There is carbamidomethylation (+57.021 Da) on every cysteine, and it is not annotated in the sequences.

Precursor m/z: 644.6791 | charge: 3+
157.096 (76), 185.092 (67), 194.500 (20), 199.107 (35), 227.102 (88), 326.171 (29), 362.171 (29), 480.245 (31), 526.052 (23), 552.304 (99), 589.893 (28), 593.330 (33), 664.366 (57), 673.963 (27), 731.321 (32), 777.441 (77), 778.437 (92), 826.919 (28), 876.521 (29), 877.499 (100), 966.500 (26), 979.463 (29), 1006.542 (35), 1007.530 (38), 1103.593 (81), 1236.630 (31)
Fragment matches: 480.245 [y4+], 593.330 [y5+], 664.366 [y6+], 876.521 [y8+], 1236.630 [y11+]
Hits:
1. QLIQGGVAECVLALGFEK - 0.90
Modifications: only the fixed ones; Chemical formula: C86H142N22O26S; Error: -1.6 ppm; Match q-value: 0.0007

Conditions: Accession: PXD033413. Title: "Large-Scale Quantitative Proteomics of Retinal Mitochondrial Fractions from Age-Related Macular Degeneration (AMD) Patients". The sample was prepared from Homo sapiens. Experimental condition: material: retinal pigment epithelium, organelle-enriched fraction; clinical group: early AMD (Minnesota Grading System stage 2). The sample was digested using trypsin. Acquisition instrument: Orbitrap Fusion Lumos.